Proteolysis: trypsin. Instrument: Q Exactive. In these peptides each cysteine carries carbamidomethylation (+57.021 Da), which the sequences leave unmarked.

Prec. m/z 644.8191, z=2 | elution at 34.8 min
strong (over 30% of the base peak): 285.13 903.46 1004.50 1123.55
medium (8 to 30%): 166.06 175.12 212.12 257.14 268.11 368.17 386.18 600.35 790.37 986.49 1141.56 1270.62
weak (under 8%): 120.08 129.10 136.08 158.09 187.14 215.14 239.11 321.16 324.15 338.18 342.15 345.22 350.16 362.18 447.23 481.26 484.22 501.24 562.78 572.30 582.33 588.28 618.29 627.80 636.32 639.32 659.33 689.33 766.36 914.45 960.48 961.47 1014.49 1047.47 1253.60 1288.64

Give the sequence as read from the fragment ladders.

The uncharged mass of the precursor at m/z 644.8191 (2+) is 1287.624 Da.

In the y series, reading runs from the C-terminus and begins at water plus a proton (19.018):
y1 175.12: +156.10 = R
y2 338.18: +163.06 = Y
y3 501.24: +163.06 = Y
y4 588.28: +87.04 = S
y5 689.33: +101.05 = T
y6 790.37: +101.04 = T
y7 903.46: +113.09 = L/I
y8 1004.50: +101.04 = T
y9 1141.56: +137.06 = H
Intact peptide (MH+) less the final y ion: 147.07 = F

b ladder, starting at 1.007 for a proton, read from the N-terminus:
b2 285.13: +284.12 = maybe F + H; order not shown
b3 386.18: +101.05 = T

Match: FHTITTSYYR, calculated mass 1287.625 Da. Telling L from I takes more than these masses.

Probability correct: 99%
Identified fragments:
- 136.08: Imm-Y
- 158.09: y1-17
- 175.12: y1
- 187.14: int TI-28
- 215.14: int TI
- 239.11: int HT
- 257.14: a2
- 285.13: b2
- 321.16: y2-17
- 338.18: y2
- 368.17: b3-18
- 386.18: b3
- 481.26: b4-18
- 484.22: y3-17
- 501.24: y3
- 588.28: y4
- 689.33: y5
- 790.37: y6
- 903.46: y7
- 986.49: y8-18
- 1004.50: y8
- 1123.55: y9-18
- 1141.56: y9
- 1288.64: precursor